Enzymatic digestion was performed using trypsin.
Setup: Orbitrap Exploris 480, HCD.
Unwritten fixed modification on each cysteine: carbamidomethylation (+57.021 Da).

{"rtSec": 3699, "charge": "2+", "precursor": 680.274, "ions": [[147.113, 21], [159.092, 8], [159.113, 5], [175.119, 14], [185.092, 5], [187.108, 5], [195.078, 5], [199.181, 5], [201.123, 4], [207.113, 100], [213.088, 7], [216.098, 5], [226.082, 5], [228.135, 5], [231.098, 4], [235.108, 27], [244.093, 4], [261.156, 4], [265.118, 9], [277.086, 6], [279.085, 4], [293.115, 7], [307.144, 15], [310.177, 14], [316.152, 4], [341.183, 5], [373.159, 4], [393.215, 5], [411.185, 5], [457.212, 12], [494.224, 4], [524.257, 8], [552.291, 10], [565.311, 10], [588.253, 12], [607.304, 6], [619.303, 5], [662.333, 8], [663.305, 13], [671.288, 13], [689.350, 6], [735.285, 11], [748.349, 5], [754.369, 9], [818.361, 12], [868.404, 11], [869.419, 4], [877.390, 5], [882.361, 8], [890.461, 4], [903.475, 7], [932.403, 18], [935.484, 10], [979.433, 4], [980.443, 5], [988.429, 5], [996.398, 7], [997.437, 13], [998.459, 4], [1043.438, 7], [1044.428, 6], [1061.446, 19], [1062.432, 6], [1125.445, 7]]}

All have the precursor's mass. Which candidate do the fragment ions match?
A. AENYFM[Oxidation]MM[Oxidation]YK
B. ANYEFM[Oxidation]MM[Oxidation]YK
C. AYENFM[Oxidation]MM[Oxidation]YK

Choice C, AYENFM[Oxidation]MM[Oxidation]YK. Matching b and y ions: 6 for A, 6 for B and 9 for C.

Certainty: highly likely, 95%
Fragment annotation: y1 +K (147.113); y2 +Y (310.177); y3 +M[Oxidation] (457.212); y4 +M (588.253); y5 +M[Oxidation] (735.285); y6 +F (882.361); y7 +N (996.398); y8 +E (1125.445); b2 +AY (235.108); y3-CH4SO (393.215); y4-CH4SO (524.257); y5-CH4SO (671.288); y6-CH4SO (818.361); y7-CH4SO (932.403); y8-CH4SO (1061.446); a2 (207.113)